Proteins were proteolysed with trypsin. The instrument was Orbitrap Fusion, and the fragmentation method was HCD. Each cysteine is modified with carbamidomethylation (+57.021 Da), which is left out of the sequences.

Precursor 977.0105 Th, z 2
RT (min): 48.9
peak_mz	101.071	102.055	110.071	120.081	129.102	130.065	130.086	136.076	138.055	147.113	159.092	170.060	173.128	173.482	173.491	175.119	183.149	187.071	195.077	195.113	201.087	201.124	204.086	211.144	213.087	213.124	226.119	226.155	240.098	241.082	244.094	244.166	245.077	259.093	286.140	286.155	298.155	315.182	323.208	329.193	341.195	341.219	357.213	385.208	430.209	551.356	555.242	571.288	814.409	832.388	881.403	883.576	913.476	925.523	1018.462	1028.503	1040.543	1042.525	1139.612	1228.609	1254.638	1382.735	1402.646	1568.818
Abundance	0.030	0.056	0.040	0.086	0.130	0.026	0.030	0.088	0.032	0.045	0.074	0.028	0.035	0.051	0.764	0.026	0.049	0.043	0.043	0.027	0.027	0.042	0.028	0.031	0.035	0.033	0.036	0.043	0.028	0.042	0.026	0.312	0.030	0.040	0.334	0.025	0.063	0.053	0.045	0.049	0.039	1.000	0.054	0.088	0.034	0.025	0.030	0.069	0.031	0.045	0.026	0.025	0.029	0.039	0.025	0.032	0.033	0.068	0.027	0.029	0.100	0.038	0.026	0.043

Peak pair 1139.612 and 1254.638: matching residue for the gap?
It works out to 115.026, which fits aspartate (D) (residue mass 115.027).

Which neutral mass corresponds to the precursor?
Take the m/z, subtract 1.00728, multiply what remains by 2, and you get 1952.006 Da.

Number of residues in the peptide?
It contains 18 residues.

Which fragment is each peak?
m/z 147.113: y1
m/z 244.166: y2
m/z 341.219: y3
m/z 551.356: y5
m/z 925.523: y9
m/z 1040.543: y10
m/z 1139.612: y11
m/z 1254.638: y12
m/z 1382.735: y13
m/z 1568.818: y14
m/z 187.071: b2
m/z 286.140: b3
m/z 385.208: b4
m/z 571.288: b5
m/z 814.409: b7
m/z 913.476: b8
m/z 1028.503: b9
m/z 129.102: y1-H2O
m/z 130.086: y1-NH3
m/z 226.155: y2-H2O
m/z 323.208: y3-H2O
m/z 357.213: a4
m/z 183.149: internal PI-CO
m/z 195.113: internal PP
m/z 211.144: internal PI
m/z 286.155: internal VW
m/z 315.182: internal WK
m/z 430.209: internal WKD
m/z 159.092: imm W

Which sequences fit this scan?
ADVVWKDVDGVSMPIPPK
Match confidence: confident, 99%

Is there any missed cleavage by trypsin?
Missed cleavage count: 1; located after K6.

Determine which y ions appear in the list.
y1, y2, y3, y5, y9, y10, y11, y12, y13 and y14.

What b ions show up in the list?
b2, b3, b4, b5, b7, b8 and b9.